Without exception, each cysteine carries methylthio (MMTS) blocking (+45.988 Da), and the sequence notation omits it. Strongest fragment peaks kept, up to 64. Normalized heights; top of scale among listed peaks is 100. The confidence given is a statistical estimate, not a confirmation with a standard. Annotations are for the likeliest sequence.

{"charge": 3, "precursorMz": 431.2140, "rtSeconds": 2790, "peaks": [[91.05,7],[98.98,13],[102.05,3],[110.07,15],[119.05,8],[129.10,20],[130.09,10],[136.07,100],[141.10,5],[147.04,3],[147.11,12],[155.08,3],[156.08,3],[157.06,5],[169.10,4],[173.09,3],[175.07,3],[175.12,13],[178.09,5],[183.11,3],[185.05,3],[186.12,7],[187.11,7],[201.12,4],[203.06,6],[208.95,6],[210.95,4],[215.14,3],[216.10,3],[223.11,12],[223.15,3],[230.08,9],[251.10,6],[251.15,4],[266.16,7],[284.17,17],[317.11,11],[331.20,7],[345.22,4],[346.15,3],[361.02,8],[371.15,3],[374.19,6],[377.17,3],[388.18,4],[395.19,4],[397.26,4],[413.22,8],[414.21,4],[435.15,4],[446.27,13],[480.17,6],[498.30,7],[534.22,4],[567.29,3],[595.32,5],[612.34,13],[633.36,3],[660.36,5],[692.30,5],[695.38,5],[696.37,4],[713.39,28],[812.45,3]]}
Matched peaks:
y1 147.11
y2 284.17
y3 397.26
y4 498.30
y5 612.34
y6 713.39
y7 812.45
b2 251.10
b4 480.17
y1-H2O 129.10
y1-NH3 130.09
y2-H2O 266.16
y5-NH3 595.32
y6-H2O 695.38
y6-NH3 696.37
a2 223.11
internal SD-CO 175.07
internal VT-H2O 183.11
internal SD-H2O 185.05
internal VT 201.12
internal SD 203.06
internal TL 215.14
internal TN 216.10
internal LH-CO 223.15
internal DN 230.08
internal LH 251.15
internal SDN 317.11
imm H 110.07
imm Y 136.07
Peptide call: YSDNVTNTLHK
Match confidence: almost certain
Theoretical neutral mass: 1290.6204 Da | Bond coverage: 8 of 10 | Protein match: Chitin synthase 3 (CHS3, P29465) | Neutral mass: 1290.620 Da

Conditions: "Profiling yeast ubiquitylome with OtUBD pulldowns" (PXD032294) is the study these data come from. The sample comes from Saccharomyces cerevisiae. Protein digestion was performed with trypsin. Measured on Q Exactive.